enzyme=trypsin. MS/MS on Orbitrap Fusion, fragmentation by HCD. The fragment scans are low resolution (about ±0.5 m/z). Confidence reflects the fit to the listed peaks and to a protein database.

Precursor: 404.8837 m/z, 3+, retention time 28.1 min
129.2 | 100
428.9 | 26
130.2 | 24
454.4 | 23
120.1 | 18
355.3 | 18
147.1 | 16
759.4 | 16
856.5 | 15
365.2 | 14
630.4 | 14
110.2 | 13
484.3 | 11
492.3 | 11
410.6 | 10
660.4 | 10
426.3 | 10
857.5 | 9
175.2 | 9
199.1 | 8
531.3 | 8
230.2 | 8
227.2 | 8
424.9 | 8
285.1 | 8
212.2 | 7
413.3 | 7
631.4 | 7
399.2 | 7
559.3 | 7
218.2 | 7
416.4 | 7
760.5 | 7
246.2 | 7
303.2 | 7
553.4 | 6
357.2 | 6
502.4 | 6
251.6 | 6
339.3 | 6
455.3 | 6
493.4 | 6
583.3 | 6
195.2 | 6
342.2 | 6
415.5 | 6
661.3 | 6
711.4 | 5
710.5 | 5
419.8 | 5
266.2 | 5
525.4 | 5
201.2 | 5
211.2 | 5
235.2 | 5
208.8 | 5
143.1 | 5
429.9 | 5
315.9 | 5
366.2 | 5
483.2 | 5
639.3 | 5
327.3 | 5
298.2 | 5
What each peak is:
m/z 147.1: y1
m/z 218.2: y2
m/z 365.2: y3
m/z 502.4: y4
m/z 559.3: y5
m/z 630.4: y6
m/z 315.9: y6²⁺
m/z 759.4: y7
m/z 856.5: y8
m/z 428.9: y8²⁺
m/z 357.2: b3
m/z 454.4: b4
m/z 583.3: b5
m/z 711.4: b7
m/z 424.9: b8²⁺
m/z 129.2: y1-H2O
m/z 339.3: b3-H2O
m/z 110.2: immonium H
m/z 120.1: immonium F
m/z 366.2: y3+i
m/z 455.3: b4+i
m/z 631.4: y6+i
m/z 760.5: y7+i
m/z 857.5: y8+i
Peptide call: (fo)-VTKPEAGHFAK [0.85]; other [0.15]
Elemental formula: C55H85N15O16
Error: -0.5 ppm
Bonds covered: 8 of 10
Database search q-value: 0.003